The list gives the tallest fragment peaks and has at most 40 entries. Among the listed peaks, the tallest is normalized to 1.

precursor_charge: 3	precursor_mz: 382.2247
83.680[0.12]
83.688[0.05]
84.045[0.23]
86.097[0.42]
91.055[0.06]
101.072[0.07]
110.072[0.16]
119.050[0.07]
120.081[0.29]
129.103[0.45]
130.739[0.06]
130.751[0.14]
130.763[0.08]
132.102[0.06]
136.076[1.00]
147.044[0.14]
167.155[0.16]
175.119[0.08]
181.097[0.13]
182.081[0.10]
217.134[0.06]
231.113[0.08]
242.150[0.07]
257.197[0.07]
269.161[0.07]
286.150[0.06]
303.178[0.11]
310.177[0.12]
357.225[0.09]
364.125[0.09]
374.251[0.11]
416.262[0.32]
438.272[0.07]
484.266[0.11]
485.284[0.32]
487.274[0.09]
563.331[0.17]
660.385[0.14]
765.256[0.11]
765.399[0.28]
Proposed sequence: SRLQPFLQR - 0.99
Modified residues: none
Precursor error: +0.9 ppm
Cleavages seen: 6 of 8
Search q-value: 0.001
Source protein: Large proline-rich protein BAG6 (BAG6, P46379)
Species: Homo sapiens
Order not shown by the fragments: S1-L3
Labelled peaks: 86.097 (immonium L/I), 485.284 (b4+), 416.262 (y3+), 120.081 (immonium F), 84.045 (immonium Q-NH3), 563.331 (y4+), 660.385 (y5+), 303.178 (y2+), 357.225 (b3+), 175.119 (y1+), 101.072 (immonium Q), 286.150 (y2-NH3+)

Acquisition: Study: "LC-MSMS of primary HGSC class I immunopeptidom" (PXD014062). The sample analysed here came from Homo sapiens. Sample details: material: ovarian tumor tissue; clinical group: high-grade serous ovarian carcinoma; extract: MHC class I immunoprecipitated peptides (W6/32). Protease: none. Data acquired on Q Exactive HF.